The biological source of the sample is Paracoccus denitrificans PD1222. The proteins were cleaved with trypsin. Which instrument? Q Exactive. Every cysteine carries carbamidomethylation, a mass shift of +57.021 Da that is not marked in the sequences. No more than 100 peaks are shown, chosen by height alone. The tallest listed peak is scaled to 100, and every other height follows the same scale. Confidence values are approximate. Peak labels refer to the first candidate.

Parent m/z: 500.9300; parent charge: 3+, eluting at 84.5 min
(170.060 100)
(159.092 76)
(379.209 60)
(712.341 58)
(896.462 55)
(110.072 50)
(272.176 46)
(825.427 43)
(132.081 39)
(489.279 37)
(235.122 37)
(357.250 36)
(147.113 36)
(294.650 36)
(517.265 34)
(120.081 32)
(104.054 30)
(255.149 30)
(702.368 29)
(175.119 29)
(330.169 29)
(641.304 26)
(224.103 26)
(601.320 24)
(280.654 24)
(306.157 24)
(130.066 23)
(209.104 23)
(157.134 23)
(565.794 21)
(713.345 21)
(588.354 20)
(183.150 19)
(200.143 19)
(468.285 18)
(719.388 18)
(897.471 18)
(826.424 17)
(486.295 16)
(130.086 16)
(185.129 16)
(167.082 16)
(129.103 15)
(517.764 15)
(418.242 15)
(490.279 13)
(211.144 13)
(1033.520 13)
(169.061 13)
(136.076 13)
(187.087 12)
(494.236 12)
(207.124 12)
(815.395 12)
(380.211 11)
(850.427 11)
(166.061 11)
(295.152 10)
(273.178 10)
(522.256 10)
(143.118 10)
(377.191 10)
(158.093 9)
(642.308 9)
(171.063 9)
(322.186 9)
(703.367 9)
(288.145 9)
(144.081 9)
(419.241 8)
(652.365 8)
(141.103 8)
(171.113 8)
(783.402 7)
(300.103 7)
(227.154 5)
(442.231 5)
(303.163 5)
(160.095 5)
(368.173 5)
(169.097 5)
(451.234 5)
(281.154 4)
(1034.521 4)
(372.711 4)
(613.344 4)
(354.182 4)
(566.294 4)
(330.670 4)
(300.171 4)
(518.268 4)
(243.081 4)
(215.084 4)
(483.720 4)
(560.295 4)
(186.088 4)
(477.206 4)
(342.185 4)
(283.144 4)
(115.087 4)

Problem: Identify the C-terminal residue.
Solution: Arginine, written R.

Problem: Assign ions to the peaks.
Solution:
110.072,Imm-H
120.081,Imm-F
158.093,y1-NH3
159.092,Imm-W
160.095,Imm-W isotope
175.119,y1
272.176,a2
273.178,a2 isotope
300.171,b2
303.163,b5^2
306.157,APH internal
322.186,y2
377.191,APHA internal
379.209,y3
380.211,y3 isotope
419.241,IAPH internal
477.206,y4-NH3
490.279,PHAIA internal
494.236,y4
517.265,y9^2
517.764,y9^2 isotope
518.268,y9^2 2nd isotope
565.794,y10^2
566.294,y10^2 isotope
641.304,y5
642.308,y5 isotope
712.341,y6
713.345,y6 isotope
825.427,y7
826.424,y7 isotope
896.462,y8
897.471,y8 isotope
1033.520,y9
1034.521,y9 isotope

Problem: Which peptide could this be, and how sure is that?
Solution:
#1 WIAPHAIAFDGFR, 0.99

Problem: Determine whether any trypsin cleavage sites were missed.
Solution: Missed cleavages: none.

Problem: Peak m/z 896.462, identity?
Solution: m/z 896.462 is labelled y8, which refers to the last 8 residues (AIAFDGFR), charge 1+.

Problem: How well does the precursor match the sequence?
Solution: The theoretical value, m/z 500.9297, yields a relative error of +0.5 ppm.

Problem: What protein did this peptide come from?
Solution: WYL domain-containing protein (Pden_2085, A1B3T3), residues 172 to 184; it is shared, with other genes numbering 1.